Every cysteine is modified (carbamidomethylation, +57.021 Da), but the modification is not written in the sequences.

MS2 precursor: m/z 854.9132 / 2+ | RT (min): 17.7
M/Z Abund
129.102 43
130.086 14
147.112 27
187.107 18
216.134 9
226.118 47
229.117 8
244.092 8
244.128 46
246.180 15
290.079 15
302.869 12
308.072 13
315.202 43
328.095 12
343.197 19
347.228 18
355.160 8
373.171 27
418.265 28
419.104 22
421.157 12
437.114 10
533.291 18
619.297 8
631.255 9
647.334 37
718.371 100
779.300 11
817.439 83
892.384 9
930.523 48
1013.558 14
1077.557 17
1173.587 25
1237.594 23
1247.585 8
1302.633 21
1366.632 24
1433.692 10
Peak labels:
* 147.112 = y1 +K
* 246.180 = y2 +V
* 347.228 = y3 +T
* 418.265 = y4 +A
* 533.291 = y5 +D
* 647.334 = y6 +N
* 718.371 = y7 +A
* 817.439 = y8 +V
* 930.523 = y9 +I
* 1077.557 = y10 +M[Oxidation]
* 1237.594 = y11 +C
* 619.297 = y11++
* 1366.632 = y12 +E
* 187.107 = b2 +VS
* 244.128 = b3 +G
* 343.197 = b4 +V
* 779.300 = b7 +ECM[Oxidation]
* 892.384 = b8 +I
* 129.102 = y1-H2O
* 130.086 = y1-NH3
* 1013.558 = y10-CH4SO
* 1173.587 = y11-CH4SO
* 1302.633 = y12-CH4SO
* 226.118 = b3-H2O
* 216.134 = a3
* 315.202 = a4
* 229.117 = VE internal
* 290.079 = EC internal
* 308.072 = CM[Oxidation] internal
* 373.171 = SGVE internal
* 419.104 = ECM[Oxidation]-H2O internal
* 421.157 = CM[Oxidation]I internal
* 437.114 = ECM[Oxidation] internal
Putative peptide: VSGVECM[Oxidation]IVANDATVK
Conf.: 99%
Error: -3.1 ppm | Matched intensity: 93% | From protein: Methylcrotonoyl-CoA carboxylase beta chain, mitochondrial (Mccc2, Q3ULD5) | Residues: 126-141 | Species: Mus musculus | Residues the ladder does not order: V1-S2

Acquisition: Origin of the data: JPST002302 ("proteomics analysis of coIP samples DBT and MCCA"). This one is from Mus musculus. Sample conditions: genotype: wild type; treatment: anti-MCCA antibody pull-down. Proteins were subjected to digestion with trypsin. For these measurements the instrument was Q Exactive and fragmentation was done by HCD.